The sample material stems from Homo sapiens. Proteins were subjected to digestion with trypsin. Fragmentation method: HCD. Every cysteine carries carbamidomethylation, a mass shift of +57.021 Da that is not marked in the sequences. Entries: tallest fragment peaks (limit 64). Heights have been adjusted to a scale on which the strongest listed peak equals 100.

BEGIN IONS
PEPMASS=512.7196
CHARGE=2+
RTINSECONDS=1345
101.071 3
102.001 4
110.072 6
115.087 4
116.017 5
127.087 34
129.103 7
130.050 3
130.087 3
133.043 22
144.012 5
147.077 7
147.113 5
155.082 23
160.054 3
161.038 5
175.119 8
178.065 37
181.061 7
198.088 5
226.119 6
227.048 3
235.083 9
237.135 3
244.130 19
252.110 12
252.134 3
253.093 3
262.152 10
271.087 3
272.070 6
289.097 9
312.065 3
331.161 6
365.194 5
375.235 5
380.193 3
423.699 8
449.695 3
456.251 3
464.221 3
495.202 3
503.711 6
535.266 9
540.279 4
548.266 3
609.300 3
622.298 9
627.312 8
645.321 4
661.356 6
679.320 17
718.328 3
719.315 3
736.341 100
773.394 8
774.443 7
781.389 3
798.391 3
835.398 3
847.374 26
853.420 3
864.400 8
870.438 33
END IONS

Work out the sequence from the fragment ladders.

The 2+ precursor ion, m/z 512.7196, has neutral mass 1023.425 Da.

y ladder from the C-terminus, baseline water + proton = 19.018:
y1 175.119: +156.101 = R
y2 262.152: +87.033 = S
y3 375.235: +113.083 = L/I
y4 535.266: +160.031 = C(+57.02)
y5 622.298: +87.032 = S
y6 679.320: +57.022 = G
y7 736.341: +57.021 = G
y8 864.400: +128.059 = Q
Taking the last y ion from MH+ leaves 160.03 = C(+57.02)

Match = CQGGSCLSR, mass (calc.) = 1023.423 Da. The mass differences alone cannot distinguish L from I.

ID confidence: very high
Ions assigned:
101.071 → Imm-Q
133.043 → a1
175.119 → y1
262.152 → y2
271.087 → b2-H2O
272.070 → b2-NH3
289.097 → b2
331.161 → y6-H2O 2+
375.235 → y3
423.699 → y8-H2O 2+
503.711 → prec-H2O 2+
535.266 → y4
622.298 → y5
679.320 → y6
718.328 → y7-H2O
719.315 → y7-NH3
736.341 → y7
847.374 → y8-NH3
864.400 → y8